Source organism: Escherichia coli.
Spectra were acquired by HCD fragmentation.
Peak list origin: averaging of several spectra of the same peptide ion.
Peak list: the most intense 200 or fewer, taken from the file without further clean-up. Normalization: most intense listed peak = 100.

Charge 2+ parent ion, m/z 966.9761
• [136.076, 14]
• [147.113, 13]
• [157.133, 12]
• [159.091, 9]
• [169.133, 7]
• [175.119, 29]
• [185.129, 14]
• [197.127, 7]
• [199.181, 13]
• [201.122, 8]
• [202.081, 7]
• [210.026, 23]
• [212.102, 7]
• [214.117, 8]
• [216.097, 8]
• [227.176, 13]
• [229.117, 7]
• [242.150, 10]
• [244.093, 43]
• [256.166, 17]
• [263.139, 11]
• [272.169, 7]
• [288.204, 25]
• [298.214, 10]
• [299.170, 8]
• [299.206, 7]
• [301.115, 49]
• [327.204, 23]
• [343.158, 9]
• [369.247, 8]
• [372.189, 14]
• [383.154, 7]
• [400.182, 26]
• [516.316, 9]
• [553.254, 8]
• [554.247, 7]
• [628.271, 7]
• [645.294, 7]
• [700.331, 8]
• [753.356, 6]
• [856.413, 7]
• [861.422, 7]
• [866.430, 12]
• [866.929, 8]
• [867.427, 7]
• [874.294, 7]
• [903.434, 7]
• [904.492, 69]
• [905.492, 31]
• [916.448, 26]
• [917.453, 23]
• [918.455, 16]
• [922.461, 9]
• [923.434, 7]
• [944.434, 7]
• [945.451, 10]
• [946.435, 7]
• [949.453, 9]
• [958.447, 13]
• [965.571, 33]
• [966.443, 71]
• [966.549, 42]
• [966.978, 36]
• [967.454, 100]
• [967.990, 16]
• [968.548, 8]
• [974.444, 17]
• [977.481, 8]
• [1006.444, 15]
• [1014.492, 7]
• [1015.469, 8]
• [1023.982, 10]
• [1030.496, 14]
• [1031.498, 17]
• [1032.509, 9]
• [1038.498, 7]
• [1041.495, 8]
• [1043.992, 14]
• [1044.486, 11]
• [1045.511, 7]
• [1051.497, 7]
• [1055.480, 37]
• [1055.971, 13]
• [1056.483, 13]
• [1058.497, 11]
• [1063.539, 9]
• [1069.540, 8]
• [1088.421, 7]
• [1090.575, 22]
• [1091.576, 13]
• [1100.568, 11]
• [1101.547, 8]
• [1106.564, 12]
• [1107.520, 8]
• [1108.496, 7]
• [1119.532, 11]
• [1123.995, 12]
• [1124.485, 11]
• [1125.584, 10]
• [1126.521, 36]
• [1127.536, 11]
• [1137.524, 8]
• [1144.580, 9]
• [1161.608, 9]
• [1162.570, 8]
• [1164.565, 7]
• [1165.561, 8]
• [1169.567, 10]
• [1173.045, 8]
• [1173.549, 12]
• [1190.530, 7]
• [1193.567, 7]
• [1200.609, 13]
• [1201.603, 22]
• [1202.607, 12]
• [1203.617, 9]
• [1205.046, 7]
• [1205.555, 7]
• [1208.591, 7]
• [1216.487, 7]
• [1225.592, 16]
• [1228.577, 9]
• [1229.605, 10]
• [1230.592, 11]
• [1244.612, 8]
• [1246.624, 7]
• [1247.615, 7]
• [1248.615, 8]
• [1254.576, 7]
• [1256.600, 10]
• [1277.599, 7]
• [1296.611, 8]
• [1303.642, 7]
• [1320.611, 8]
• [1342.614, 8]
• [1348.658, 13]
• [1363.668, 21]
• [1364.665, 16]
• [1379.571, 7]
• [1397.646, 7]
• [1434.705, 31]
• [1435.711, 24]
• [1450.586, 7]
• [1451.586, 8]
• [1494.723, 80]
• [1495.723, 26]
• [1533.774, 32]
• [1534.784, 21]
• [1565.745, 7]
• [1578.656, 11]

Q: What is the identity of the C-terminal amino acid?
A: Lysine, i.e. K.

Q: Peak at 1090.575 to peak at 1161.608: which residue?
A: A residue mass of 71.037, that of alanine (A), matches the observed gap of 71.033.

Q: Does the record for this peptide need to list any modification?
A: Yes, specifically formylation on S7.

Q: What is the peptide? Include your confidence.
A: NEGVVAS(fo)SAWPYQANALK (confidence 85%) / NEGVVASS(fo)AWPYQANALK (confidence 15%)
The peaks do not settle the modification site.

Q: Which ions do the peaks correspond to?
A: 904.492 y8, 301.115 b3, 244.093 b2, 1126.521 b11, 966.978 precursor²⁺, 1533.774 y14, 905.492 y8 M+1, 1434.705 y13, 400.182 b4, 1435.711 y13 M+1, 327.204 internal GVVA, 1090.575 y9, 1534.784 y14 M+1, 1363.668 y12, 256.166 internal GVV, 1364.665 y12 M+1, 136.076 immonium Y, 372.189 a4, 147.113 y1, 1091.576 y9 M+1, 1127.536 b11 M+1, 516.316 y5, 1161.608 y10, 1144.580 y10-NH3, 159.091 immonium W, 216.097 a2, 299.170 internal NAL, 645.294 internal PYQANA, 383.154 b4-NH3

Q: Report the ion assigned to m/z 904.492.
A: What appears at m/z 904.492 is y8, namely the last 8 residues (PYQANALK), charge 1+.